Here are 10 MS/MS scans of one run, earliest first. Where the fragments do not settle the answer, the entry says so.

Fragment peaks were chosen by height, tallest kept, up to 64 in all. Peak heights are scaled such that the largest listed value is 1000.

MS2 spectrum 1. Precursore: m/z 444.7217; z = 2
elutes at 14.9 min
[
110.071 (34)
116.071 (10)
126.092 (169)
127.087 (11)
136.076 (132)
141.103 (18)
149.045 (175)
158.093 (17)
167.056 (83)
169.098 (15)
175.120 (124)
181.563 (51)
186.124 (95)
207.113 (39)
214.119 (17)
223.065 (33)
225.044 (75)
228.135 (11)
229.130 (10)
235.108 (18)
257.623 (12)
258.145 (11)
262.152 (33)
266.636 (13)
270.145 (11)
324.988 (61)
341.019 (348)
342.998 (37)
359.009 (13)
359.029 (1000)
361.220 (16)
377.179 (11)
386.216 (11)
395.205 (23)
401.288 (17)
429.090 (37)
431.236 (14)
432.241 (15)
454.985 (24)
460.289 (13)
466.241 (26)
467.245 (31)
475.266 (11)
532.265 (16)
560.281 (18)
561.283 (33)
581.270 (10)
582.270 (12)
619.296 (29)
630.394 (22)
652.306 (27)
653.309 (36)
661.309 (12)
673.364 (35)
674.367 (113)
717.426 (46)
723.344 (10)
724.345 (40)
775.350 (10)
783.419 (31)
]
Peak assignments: 175.120 is y1 +R | 262.152 is y2 +S | 377.179 is y3 +D | 257.623 is y4^2+ +H | 661.309 is y5 +F | 775.350 is y6 +N | 228.135 is b2 +LN | 158.093 is y1-17 | 110.071 is H immonium
ID: LNFHDSR
Match confidence: 90%
Bonds covered: 6 of 6 | Protein: Vacuolar protein-sorting-associated protein 36 (VPS36, Q06696) | Species: Saccharomyces cerevisiae

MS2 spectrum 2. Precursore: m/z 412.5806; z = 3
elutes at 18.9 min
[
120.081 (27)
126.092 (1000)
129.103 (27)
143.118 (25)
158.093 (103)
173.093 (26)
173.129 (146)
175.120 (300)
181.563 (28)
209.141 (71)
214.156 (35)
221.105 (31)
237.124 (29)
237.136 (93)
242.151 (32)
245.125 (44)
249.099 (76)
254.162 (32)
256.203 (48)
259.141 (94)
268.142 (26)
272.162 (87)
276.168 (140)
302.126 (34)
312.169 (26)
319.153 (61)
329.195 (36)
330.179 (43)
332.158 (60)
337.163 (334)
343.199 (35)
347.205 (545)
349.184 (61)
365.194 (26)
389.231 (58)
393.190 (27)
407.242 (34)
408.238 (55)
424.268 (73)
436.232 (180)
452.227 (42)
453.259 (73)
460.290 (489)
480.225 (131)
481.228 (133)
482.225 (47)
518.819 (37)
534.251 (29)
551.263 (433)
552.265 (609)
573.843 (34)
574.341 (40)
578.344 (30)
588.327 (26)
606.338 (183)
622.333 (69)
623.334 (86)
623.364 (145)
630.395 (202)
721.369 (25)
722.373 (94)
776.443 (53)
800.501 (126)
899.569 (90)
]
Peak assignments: none made
ID: unidentified

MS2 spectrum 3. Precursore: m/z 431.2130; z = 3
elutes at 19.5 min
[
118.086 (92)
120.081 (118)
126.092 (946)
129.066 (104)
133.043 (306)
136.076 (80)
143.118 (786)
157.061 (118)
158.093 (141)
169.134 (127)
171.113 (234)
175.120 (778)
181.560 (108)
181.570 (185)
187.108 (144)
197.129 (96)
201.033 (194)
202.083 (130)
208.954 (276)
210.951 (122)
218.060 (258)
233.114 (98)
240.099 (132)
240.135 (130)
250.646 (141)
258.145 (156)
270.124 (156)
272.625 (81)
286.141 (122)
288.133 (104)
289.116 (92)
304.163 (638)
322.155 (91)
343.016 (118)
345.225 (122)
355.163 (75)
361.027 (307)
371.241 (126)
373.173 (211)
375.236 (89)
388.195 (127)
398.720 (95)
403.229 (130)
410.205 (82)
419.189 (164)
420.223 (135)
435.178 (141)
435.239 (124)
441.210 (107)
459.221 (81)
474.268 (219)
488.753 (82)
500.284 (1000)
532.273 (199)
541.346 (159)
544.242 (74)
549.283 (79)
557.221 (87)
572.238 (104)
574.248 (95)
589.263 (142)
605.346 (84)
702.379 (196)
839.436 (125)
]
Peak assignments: 175.120 is y1 +R | 304.163 is y2 +E | 419.189 is y3 +D | 532.273 is y4 +L | 702.379 is y5 +K[Acetyl] | 839.436 is y6 +H | 420.223 is y6^2+ | 488.753 is y7^2+ +H | 388.195 is y8^3+ +W | 158.093 is y1-17 | 435.178 is b3-18 | 572.238 is b4-18 | 288.133 is a2 | 126.092 is K(ac)-17 immonium | 143.118 is K(ac) immonium
ID: EWHHK[Acetyl]LDER
Match confidence: 99%
Bonds covered: 8 of 8 | Protein: Serine/threonine-protein phosphatase 2A activator 1 (RRD1, P40454) | Species: Saccharomyces cerevisiae

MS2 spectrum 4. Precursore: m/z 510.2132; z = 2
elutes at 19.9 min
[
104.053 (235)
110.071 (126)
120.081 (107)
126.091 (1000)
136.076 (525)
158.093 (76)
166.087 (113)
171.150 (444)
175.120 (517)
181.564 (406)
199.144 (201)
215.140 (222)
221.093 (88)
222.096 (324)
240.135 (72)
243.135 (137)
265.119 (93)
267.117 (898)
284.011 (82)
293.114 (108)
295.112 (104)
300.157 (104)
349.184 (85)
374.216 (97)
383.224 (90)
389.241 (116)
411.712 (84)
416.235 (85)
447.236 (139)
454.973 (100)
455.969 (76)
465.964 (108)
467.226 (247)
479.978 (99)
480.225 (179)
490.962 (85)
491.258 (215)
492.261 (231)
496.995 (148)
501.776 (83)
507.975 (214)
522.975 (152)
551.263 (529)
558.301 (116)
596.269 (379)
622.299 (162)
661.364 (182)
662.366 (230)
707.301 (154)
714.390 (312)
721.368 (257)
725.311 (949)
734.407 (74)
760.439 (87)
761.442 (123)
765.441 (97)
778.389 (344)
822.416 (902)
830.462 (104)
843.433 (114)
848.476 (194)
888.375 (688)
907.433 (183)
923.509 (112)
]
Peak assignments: 175.120 is y1 +R | 467.226 is y3 +YE | 596.269 is y4 +E | 725.311 is y5 +E | 888.375 is y6 +Y | 295.112 is b2 +MY | 158.093 is y1-17 | 707.301 is y5-18 | 267.117 is a2 | 104.053 is M immonium | 136.076 is Y immonium
ID: MYEEYER
Match confidence: 90%
Bonds covered: 5 of 6 | Protein: Nonsense-mediated mRNA decay protein 2 (NMD2, P38798) | Species: Saccharomyces cerevisiae
Probably co-isolated: IEGVM[Oxidation]TAQR (2+, m/z 510.76): 243.135 is b2 | 300.157 is b3 | 374.216 is y3 | 622.299 is y5 | 721.368 is y6 | 778.389 is y7 | 907.433 is y8

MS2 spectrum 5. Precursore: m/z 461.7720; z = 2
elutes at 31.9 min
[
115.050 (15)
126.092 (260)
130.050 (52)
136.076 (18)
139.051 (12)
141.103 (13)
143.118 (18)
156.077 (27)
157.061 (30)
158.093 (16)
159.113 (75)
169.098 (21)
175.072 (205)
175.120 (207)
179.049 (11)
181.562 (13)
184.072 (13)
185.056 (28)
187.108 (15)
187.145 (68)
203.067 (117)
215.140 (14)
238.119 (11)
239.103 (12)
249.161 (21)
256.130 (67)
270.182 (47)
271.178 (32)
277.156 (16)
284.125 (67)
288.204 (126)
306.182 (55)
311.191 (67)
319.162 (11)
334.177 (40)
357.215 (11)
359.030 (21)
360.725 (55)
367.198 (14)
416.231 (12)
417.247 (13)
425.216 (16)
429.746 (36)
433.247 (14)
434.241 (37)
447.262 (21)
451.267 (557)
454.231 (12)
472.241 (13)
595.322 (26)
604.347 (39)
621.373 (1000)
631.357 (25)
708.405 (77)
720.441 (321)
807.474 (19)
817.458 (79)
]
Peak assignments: 175.120 is y1 +R | 425.216 is y3 +SY | 595.322 is y4 +K[Acetyl] | 708.405 is y5 +L | 215.140 is b2 +TI | 158.093 is y1-17 | 187.145 is a2 | 126.092 is K(ac)-17 immonium | 136.076 is Y immonium | 143.118 is K(ac) immonium
ID: TILK[Acetyl]SYR
Match confidence: 35%
Lower-ranked matches: LTLYKER (25%)
More than one peptide fits the precursor and some of the fragments.

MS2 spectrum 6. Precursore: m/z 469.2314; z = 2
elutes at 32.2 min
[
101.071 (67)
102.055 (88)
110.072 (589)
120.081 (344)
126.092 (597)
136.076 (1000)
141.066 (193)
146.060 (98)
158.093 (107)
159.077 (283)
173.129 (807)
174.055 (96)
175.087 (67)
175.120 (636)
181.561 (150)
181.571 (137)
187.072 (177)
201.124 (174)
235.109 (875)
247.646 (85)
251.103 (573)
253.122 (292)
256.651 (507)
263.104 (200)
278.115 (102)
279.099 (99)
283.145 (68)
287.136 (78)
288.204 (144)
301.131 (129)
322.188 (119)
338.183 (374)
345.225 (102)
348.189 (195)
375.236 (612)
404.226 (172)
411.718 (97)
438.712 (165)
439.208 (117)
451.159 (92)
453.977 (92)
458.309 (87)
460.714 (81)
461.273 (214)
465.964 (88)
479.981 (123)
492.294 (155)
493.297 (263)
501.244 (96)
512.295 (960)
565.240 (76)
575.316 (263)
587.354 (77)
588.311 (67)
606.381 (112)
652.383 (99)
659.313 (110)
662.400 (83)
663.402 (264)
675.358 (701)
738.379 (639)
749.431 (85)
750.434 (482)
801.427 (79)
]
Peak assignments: 175.120 is y1 +R | 288.204 is y2 +L | 375.236 is y3 +S | 512.295 is y4 +H | 256.651 is y4^2+ | 675.358 is y5 +Y | 338.183 is y5^2+ | 411.718 is y6^2+ +F | 263.104 is b2 +DF | 158.093 is y1-17 | 247.646 is y4-18^2+ | 235.109 is a2 | 460.714 is precursor-17^2+ | 173.129 is internal SL-28 | 201.124 is internal SL | 301.131 is internal YH | 501.244 is internal YHSL | 110.072 is H immonium | 120.081 is F immonium | 136.076 is Y immonium
ID: DFYHSLR
Match confidence: 95%
Bonds covered: 6 of 6 | Protein: DNA-directed RNA polymerase III subunit RPC1 (RPO31, P04051) | Species: Saccharomyces cerevisiae

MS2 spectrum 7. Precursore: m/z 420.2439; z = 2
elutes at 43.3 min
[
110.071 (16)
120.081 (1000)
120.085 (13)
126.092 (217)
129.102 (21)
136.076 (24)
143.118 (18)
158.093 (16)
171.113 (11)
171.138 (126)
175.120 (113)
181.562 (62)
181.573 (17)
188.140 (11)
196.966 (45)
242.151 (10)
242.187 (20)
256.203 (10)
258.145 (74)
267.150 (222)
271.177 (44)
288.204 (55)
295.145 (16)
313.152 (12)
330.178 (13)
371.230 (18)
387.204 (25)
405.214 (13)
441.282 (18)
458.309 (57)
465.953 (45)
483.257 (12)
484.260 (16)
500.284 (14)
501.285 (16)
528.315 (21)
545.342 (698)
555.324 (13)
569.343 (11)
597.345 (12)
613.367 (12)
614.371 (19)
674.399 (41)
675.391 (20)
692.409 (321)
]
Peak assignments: none made
ID: unknown

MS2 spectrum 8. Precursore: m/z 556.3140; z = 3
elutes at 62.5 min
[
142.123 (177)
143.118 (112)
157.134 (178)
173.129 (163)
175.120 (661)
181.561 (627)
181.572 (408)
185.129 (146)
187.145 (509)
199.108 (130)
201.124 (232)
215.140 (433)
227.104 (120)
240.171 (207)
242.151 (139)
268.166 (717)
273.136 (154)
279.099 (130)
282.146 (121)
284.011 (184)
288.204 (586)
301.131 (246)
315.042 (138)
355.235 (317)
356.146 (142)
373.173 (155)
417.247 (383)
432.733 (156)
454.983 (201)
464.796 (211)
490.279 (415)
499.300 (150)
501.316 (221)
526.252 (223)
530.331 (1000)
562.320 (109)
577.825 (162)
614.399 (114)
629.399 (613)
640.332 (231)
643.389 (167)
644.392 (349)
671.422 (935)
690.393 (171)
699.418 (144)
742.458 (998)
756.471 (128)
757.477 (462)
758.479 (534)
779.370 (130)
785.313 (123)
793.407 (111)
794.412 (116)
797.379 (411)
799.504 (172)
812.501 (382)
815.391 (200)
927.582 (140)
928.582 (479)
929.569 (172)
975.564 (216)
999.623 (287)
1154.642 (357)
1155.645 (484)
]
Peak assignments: none made
ID: not identified

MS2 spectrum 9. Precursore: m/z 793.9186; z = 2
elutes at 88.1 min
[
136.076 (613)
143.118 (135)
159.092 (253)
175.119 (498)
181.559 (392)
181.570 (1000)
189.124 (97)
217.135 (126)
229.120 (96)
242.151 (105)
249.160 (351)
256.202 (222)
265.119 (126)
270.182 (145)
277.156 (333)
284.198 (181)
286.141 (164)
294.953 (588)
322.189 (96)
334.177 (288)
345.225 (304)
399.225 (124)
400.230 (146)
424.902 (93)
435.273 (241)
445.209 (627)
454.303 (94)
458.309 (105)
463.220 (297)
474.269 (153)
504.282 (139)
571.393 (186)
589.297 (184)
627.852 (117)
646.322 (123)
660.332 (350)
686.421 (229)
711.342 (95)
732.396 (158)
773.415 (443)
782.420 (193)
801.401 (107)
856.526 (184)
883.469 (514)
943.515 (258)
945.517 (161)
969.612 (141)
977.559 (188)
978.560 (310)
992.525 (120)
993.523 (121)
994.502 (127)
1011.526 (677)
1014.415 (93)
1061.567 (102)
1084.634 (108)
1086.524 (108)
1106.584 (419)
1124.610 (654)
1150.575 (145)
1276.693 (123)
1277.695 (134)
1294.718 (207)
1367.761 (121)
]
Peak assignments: 175.119 is y1 +R | 435.273 is y3 +FL | 782.420 is y6 +FAE | 883.469 is y7 +T | 1011.526 is y8 +Q | 1124.610 is y9 +L | 1294.718 is y10 +K[Acetyl] | 463.220 is b3 +EYK[Acetyl] | 993.523 is y8-18 | 994.502 is y8-17 | 1277.695 is y10-17 | 445.209 is b3-18 | 265.119 is a2 | 136.076 is Y immonium | 143.118 is K(ac) immonium
ID: EYK[Acetyl]LQTFAEFLR
Match confidence: 98%
Bonds covered: 7 of 11 | Protein: Probable transcription factor TDA9 (TDA9, Q04545) | Species: Saccharomyces cerevisiae

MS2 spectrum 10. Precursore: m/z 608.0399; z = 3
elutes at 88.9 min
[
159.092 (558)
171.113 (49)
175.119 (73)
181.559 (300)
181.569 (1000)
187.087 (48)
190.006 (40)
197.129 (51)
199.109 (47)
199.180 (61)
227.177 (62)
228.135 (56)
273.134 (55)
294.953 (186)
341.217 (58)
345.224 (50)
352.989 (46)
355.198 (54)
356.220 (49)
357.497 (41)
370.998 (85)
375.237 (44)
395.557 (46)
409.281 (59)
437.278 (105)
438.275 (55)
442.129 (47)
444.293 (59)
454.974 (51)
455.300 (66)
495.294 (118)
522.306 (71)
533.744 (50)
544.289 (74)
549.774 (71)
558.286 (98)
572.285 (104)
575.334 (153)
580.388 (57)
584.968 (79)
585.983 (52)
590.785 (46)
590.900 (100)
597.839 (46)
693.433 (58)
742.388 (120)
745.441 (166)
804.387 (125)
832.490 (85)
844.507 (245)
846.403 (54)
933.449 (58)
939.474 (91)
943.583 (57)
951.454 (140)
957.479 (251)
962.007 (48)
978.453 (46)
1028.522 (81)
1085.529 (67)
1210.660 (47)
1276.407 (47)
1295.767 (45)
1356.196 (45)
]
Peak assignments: none made
ID: no reliable match

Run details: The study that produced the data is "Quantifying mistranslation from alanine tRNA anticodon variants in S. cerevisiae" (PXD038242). The sample material stems from Saccharomyces cerevisiae. Recorded for this sample: material: cells; medium: medium lacking leucine and uracil. The sample was digested using trypsin. Spectra were recorded on Orbitrap Eclipse using HCD fragmentation.